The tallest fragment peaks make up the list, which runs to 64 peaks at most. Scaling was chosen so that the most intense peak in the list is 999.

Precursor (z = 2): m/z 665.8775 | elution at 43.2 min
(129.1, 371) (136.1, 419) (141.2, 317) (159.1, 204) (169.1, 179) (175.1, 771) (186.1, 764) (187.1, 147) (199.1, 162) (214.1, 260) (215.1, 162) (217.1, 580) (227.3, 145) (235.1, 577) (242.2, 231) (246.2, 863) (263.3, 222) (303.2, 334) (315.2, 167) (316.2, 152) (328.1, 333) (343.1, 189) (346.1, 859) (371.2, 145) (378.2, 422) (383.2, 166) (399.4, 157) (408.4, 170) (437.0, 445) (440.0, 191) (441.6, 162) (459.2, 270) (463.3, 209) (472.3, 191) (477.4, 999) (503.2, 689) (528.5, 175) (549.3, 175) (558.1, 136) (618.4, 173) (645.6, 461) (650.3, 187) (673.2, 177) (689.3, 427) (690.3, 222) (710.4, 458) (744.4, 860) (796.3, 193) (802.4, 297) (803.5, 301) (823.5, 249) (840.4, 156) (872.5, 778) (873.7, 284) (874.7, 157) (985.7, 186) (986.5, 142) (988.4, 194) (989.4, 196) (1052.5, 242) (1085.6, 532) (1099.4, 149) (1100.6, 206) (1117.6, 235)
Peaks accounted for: y1+ at 175.1, y2+ at 246.2, y4+ at 472.3, y7+ at 840.4, y8++ at 477.4, b2+ at 263.3, b3+ at 378.2, b9+ at 1085.6, y7-NH3+ at 823.5, a2+ at 235.1, a4+ at 463.3
Hits:
1. YVDLIVRPEAR [confident, 99%]
Chemical formula: C60H99N17O17
Calculated monoisotopic mass: 1329.7405 Da
Explained intensity: 25%
Bond coverage: 6 of 10
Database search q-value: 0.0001
Measured neutral mass: 1329.740 Da

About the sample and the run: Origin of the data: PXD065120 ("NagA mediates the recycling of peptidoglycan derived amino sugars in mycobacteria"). Species sampled: Mycolicibacterium smegmatis. Recorded for this sample: material: whole cells; medium: Middlebrook 7H9; time: mid-exponential phase (OD600 0.8); genotype: wild type. Protease used: trypsin. Instrument used: Orbitrap Fusion. MS2 resolution: low (0.5 m/z tolerance).